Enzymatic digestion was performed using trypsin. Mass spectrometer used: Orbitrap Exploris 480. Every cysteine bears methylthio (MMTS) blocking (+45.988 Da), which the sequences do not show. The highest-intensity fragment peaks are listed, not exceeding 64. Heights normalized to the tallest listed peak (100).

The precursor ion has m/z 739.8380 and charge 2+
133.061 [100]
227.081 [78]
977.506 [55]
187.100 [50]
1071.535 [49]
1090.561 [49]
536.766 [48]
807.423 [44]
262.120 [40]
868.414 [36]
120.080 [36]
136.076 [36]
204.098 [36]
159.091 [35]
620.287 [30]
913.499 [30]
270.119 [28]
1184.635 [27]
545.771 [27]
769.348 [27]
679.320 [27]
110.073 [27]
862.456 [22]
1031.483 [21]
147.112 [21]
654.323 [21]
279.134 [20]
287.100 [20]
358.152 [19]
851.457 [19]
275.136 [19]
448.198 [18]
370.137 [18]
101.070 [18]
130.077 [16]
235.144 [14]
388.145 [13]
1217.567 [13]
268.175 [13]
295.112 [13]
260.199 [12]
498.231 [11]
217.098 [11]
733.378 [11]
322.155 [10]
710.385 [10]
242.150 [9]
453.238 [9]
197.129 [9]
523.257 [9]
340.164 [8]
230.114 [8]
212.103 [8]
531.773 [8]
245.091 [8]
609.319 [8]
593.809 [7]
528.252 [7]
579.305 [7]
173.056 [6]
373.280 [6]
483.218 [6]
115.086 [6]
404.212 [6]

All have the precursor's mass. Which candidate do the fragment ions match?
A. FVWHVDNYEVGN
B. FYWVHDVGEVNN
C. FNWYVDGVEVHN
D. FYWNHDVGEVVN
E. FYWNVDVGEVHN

Answer C: FNWYVDGVEVHN.

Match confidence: 0.99
Assigned peaks:
110.073: immonium H
120.080: immonium F
133.061: y1+
136.076: immonium Y
159.091: immonium W
245.091: b2-NH3+
262.120: b2+
270.119: y2+
448.198: b3+
498.231: y4+
654.323: y6+
769.348: y7+
868.414: y8+
1031.483: y9+
1217.567: y10+